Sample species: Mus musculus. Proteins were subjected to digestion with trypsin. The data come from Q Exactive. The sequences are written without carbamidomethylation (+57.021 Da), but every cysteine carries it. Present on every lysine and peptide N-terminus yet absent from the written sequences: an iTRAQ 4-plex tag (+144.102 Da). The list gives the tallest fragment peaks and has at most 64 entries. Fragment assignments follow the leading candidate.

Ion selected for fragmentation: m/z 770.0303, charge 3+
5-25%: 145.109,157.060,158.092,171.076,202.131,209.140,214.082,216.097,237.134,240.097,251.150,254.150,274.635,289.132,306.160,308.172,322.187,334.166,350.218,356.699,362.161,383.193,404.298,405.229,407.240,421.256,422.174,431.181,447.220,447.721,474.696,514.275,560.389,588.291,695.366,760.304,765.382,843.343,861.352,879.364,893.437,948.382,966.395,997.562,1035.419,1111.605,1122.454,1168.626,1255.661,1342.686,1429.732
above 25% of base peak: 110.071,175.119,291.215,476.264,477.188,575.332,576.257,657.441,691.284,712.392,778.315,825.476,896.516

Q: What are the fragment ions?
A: y1 +R at 175.119; y2 +M at 306.160; y3 +V at 405.229; y4 +A at 476.264; y5 +V at 575.332; y6 +H at 712.392; y6++ at 356.699; y7 +L at 825.476; y8 +A at 896.516; y9 +T at 997.562; y10 +N at 1111.605; y11 +G at 1168.626; y12 +S at 1255.661; y13 +S at 1342.686; y14 +S at 1429.732; b1 +G at 202.131; b2 +C at 362.161; b3 +D at 477.188; b4 +V at 576.257; b5 +D at 691.284; b6 +S at 778.315; b7 +T at 879.364; b8 +S at 966.395; y1-NH3 at 158.092; y2-NH3 at 289.132; y6-NH3 at 695.366; b6-H2O at 760.304; b7-H2O at 861.352; b8-H2O at 948.382; b9-H2O at 1035.419; b10-H2O at 1122.454; a2 at 334.166; int HV-CO at 209.140; int NT at 216.097; int HV at 237.134; int LH at 251.150; int HVA at 308.172; int ALH at 322.187; int LHV at 350.218; int HVAV at 407.240; int ALHV at 421.256; imm H at 110.071; intact tag at 145.109

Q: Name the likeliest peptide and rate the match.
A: GCDVDSTSSSGNTALHVAVMR, 0.99